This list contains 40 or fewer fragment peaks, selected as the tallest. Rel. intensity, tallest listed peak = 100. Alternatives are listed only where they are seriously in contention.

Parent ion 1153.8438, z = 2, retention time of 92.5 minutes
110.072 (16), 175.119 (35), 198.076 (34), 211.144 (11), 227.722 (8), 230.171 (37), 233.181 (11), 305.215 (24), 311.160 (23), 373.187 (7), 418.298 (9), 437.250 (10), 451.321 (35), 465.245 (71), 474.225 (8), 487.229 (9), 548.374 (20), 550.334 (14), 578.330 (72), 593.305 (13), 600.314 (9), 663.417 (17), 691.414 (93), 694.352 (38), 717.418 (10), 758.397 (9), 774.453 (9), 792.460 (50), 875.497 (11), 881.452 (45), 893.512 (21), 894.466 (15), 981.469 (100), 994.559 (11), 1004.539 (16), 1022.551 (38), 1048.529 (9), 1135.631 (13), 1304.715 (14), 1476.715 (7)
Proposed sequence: no reliable match
Observed mass: 2305.673 Da

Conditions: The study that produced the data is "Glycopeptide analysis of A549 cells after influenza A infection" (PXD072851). Digestion protease: trypsin. The spectra were recorded with HCD fragmentation.